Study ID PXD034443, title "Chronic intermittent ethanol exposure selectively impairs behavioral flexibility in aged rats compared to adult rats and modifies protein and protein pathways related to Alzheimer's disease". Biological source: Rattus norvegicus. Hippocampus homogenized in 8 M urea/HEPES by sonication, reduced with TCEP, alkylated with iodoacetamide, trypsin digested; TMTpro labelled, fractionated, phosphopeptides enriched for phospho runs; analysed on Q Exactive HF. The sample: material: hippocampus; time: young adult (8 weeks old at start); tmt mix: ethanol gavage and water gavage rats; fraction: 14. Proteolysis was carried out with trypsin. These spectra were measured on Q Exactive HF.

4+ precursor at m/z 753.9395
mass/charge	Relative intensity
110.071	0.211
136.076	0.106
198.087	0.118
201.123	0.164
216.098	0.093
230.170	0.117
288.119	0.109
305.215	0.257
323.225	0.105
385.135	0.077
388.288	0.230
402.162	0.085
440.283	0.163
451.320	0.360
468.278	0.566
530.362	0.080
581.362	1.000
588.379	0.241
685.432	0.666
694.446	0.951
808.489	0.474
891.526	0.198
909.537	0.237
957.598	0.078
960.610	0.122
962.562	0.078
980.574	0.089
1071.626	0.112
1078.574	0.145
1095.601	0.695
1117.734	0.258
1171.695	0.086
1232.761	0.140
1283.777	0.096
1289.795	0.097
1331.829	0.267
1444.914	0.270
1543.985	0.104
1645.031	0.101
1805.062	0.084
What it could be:
#1 [TMTpro]-YIINTADIC[Carbamidomethyl]TVIVDK[TMTpro]PHK[TMTpro] [near certain]
Elemental formula: C118[13C]21H229N27[15N]6O37S
Monoisotopic mass: 3011.7299 Da
Error: -0.4 ppm
Cleavages seen: 17 of 17
Species: Rattus norvegicus
Peak labels: 110.071: imm. H; 136.076: imm. Y; 198.087: int NT-H2O; 201.123: int TV; 216.098: int NT; 288.119: int TAD; 305.215: whole tag; 402.162: int NTAD; 440.283: a1; 451.320: y1; 468.278: b1; 530.362: int K[TMTpro]P; 581.362: b2; 588.379: y2; 685.432: y3; 694.446: b3; 808.489: b4; 891.526: b5-H2O; 909.537: b5; 962.562: b6-H2O; 980.574: b6; 1078.574: b7-NH3; 1095.601: b7; 1117.734: y4; 1232.761: y5; 1331.829: y6; 1444.914: y7; 1543.985: y8; 1645.031: y9; 1805.062: y10